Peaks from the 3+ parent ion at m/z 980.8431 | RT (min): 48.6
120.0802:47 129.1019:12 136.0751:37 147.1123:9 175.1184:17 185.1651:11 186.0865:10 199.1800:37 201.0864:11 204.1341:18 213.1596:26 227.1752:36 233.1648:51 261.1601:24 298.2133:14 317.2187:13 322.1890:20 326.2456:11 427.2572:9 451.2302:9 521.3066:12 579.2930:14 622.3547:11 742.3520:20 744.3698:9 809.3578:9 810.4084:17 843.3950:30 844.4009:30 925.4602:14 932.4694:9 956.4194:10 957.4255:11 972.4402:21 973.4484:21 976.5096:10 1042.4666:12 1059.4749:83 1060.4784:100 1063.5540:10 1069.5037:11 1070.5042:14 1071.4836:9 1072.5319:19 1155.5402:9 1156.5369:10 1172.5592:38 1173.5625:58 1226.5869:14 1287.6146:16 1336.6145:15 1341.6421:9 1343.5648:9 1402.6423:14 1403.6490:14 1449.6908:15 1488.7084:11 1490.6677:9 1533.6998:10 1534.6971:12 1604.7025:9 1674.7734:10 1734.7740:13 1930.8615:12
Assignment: VLILGSGGLSIGQAGEFDYSGSQAVK(cam)AMK (prob. 30%)
Neutral mass: 2939.507 Da
Assigned peaks: 120.0802 imm. F | 136.0751 imm. Y | 213.1596 b2 | 129.1019 y1-H2O | 185.1651 a2 | 1488.7084 y13 | 326.2456 b3 | 1674.7734 y15 | 1063.5540 y10 | 147.1123 y1 | 1341.6421 y12

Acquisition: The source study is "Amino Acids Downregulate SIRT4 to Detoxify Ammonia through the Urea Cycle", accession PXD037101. The sample under study is from Mus musculus. Sample conditions: material: liver; extract: carbamyl-lysine peptide immunoenrichment. Proteins were proteolysed with trypsin. The fragmentation method was HCD, and the measurements were made on Orbitrap Fusion Lumos.